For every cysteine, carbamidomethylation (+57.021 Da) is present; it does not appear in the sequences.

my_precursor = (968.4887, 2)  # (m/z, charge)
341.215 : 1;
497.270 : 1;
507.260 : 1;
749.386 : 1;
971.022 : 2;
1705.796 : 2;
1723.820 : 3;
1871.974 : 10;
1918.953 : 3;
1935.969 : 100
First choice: VIQSSGGLSKDDIENM[Oxidation]VK
Conf.: 60%
Also possible: other (confidence 40%)
Measured neutral mass: 1934.963 Da
Fragment matches: 341.215 (b3), 497.270 (b5-18), 507.260 (y4), 749.386 (y6), 1705.796 (y16-18), 1723.820 (y16), 1935.969 (precursor)

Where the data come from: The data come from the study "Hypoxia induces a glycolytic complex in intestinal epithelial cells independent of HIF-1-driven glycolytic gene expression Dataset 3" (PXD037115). The sample was taken from Homo sapiens. The study asks how hypoxia promotes glycolysis beyond HIF-1-driven transcription of glycolytic enzymes. Rate-limiting glycolytic enzymes were immunoprecipitated from Caco-2 intestinal epithelial cells kept in normoxia or hypoxia (1% O2), and their interactomes were analysed by mass spectrometry. Sample details: strain: Caco-2; material: cells. The peptides come from proteins digested with trypsin. Which instrument? Q Exactive. Fragment peaks have been charge-reduced to 1+ wherever their charge could be determined.